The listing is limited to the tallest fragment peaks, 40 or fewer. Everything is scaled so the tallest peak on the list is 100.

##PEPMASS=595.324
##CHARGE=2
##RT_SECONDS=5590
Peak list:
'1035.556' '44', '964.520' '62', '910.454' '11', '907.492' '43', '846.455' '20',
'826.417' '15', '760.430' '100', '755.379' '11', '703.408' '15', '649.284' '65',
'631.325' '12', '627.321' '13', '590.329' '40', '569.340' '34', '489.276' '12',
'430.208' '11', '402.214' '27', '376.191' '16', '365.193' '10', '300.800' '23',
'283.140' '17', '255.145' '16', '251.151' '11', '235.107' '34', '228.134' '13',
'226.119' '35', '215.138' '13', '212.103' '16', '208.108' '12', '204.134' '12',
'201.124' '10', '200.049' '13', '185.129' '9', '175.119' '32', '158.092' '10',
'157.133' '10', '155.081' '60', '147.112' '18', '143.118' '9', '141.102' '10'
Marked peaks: 155.081 is b2+, 158.092 is y1-NH3+, 175.119 is y1+, 201.124 is LS internal, 208.108 is b3-H2O+, 215.138 is LT internal, 226.119 is b3+, 255.145 is a4+, 283.140 is b4+, 376.191 is y4+, 402.214 is a5+, 430.208 is b5+, 489.276 is y5+, 590.329 is y6+, 703.408 is y7+, 760.430 is y8+, 907.492 is y9+, 964.520 is y10+, 1035.556 is y11+
Proposed peptide: GPAGFGLTLSGGR
ID confidence: fairly confident, 90%
Alternative assignments: nothing close
Modifications: none
Intensity explained: 61%
Cleavages seen: 9 of 12
Measured neutral mass: 1188.633 Da
Stretches of unproven order: G1-P2, S10-G12

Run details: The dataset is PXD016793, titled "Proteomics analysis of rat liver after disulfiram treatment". The sample analysed here came from Rattus norvegicus. Recorded for this sample: strain: Sprague-Dawley; material: liver; treatment: disulfiram; dose: 100 mg/kg body weight; medium: standard diet; time: 12 weeks. The digesting enzyme was trypsin. Fragmentation: HCD; instrument: Q Exactive.